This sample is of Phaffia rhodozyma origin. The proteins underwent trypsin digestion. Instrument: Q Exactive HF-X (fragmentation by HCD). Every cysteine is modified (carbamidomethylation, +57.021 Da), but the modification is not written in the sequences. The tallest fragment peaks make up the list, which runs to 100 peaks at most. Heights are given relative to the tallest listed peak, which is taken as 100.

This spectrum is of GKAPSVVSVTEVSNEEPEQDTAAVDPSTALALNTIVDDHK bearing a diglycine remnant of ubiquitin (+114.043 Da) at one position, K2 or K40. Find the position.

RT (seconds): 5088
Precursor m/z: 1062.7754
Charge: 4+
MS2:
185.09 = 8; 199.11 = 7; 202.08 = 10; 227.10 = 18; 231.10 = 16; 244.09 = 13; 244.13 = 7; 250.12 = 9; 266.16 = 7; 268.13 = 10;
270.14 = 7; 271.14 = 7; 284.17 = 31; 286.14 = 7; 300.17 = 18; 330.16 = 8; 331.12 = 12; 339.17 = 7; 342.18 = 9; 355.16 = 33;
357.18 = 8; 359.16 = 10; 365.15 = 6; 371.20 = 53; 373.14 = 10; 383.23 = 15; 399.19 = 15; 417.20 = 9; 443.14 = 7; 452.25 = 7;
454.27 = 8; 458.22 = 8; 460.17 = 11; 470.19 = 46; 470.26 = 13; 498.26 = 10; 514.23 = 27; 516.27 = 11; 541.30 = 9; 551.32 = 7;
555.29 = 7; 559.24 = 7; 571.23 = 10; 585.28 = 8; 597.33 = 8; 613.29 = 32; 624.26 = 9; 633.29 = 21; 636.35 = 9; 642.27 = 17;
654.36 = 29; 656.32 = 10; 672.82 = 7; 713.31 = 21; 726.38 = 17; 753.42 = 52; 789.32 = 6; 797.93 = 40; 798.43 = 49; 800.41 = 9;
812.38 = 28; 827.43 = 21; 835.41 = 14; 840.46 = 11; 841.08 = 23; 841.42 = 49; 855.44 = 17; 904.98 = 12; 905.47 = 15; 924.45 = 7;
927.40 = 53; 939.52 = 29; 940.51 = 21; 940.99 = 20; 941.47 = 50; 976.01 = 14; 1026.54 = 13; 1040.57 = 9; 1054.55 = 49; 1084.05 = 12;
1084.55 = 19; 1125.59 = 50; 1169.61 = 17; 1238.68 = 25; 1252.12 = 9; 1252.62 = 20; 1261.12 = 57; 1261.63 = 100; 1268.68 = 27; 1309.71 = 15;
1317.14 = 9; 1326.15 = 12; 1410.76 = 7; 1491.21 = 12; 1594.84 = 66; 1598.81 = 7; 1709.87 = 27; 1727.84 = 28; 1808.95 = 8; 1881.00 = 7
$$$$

The signal assigned to b3 at 371.20, b7 at 753.42 and y15 at 1594.84 is compatible with K2 and not with K40. So it is K2: GK(gg)APSVVSVTEVSNEEPEQDTAAVDPSTALALNTIVDDHK.

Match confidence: 99%
Ion assignments: 185.09 [PS internal], 199.11 [EP-CO internal], 202.08 [SN internal], 227.10 [EP internal], 231.10 [TE internal], 244.09 [NE internal], 244.13 [TAA internal], 266.16 [y2-H2O], 284.17 [y2], 286.14 [AVD internal], 300.17 [b2], 330.16 [VTE internal], 331.12 [SNE internal], 355.16 [PEQ internal], 357.18 [AAVD internal], 359.16 [DTAA internal], 371.20 [b3], 373.14 [NEE internal], 383.23 [PSVV internal], 399.19 [y3], 417.20 [SVTE internal], 460.17 [SNEE internal], 470.19 [NEEP internal], 470.26 [b9 2+], 514.23 [y4], 541.30 [PSTALA internal], 555.29 [b5], 571.23 [PEQDT internal], 613.29 [y5], 636.35 [b6-H2O], 642.27 [PEQDTA internal], 654.36 [b6], 726.38 [y6], 753.42 [b7], 797.93 [y15 2+], 798.43 [y15 2+ isotope], 827.43 [y7], 840.46 [b8], 841.08 [y24 3+], 841.42 [y24 3+ isotope], 855.44 [y16 2+], 904.98 [y17 2+], 905.47 [y17 2+ isotope], 924.45 [y8-NH3], 939.52 [b9], 941.47 [y8], 976.01 [y19 2+], 1026.54 [y20 2+], 1040.57 [b10], 1054.55 [y9], 1084.05 [y21 2+], 1084.55 [y21 2+ isotope], 1125.59 [y10], 1169.61 [b11], 1238.68 [y11], 1252.12 [y24-H2O 2+], 1252.62 [y24-NH3 2+], 1261.12 [y24 2+], 1261.63 [y24 2+ isotope], 1268.68 [b12], 1309.71 [y12], 1317.14 [y25-NH3 2+], 1410.76 [y13], 1594.84 [y15], 1598.81 [b15], 1709.87 [y16], 1727.84 [b16], 1808.95 [y17]